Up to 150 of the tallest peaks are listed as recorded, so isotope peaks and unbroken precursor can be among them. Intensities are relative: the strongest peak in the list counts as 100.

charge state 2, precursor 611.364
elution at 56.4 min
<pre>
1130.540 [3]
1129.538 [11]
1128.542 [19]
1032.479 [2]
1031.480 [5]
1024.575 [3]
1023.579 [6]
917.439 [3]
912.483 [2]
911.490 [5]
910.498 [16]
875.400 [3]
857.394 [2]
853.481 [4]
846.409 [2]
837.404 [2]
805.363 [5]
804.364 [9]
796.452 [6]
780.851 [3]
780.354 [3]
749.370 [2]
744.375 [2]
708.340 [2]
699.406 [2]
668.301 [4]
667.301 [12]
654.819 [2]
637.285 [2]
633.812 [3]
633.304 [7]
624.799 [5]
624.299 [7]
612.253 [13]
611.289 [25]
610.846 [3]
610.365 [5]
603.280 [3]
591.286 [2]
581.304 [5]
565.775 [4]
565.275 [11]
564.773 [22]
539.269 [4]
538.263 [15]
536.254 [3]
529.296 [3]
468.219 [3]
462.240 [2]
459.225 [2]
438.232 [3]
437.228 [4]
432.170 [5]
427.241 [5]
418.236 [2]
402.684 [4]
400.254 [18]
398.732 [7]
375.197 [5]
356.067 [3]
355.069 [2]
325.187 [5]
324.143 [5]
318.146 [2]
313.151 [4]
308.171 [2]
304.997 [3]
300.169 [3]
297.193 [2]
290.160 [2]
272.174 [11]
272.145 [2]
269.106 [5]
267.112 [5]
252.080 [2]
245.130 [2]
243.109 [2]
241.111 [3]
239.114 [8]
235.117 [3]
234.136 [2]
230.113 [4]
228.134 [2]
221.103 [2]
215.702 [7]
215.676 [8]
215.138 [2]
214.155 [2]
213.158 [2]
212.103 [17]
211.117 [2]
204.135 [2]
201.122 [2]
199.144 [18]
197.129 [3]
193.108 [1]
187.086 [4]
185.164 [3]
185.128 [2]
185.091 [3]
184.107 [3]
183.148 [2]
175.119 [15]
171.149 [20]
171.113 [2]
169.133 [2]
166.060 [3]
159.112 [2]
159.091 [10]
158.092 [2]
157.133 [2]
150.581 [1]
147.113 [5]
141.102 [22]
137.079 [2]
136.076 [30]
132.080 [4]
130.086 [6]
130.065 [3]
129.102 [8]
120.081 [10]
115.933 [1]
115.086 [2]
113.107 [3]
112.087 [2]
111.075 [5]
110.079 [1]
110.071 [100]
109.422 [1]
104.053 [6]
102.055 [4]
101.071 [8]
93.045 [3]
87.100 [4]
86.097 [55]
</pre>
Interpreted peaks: y1 +K at 147.113; y4 +PGV at 400.254; y5 +E at 529.296; y7 +GL at 699.406; y8 +P at 796.452; y8^2 at 398.732; y9 +G at 853.481; y9^2 at 427.241; y10 +G at 910.498; y11 +I at 1023.579; b2 +VV at 199.144; y1-H2O at 129.102; y1-NH3 at 130.086; y9-H2O^2 at 418.236; a2 at 171.149; int(GGP) at 212.103; int(IGG) at 228.134; int(IGGP) at 325.187; imm L/I at 86.097; imm E at 102.055; imm L/I 13C at 87.100; y11 13C at 1024.575
Rank 1: VVIGGPGLEPGVK
Confidence: high, 99%
Also possible: none
Modified residues: none | Molecular formula: C56H96N14O16 | Share of listed intensity explained: 25% | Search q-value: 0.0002

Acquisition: The peptides come from proteins digested with trypsin. Note that the data were acquired on Q Exactive HF-X with HCD fragmentation.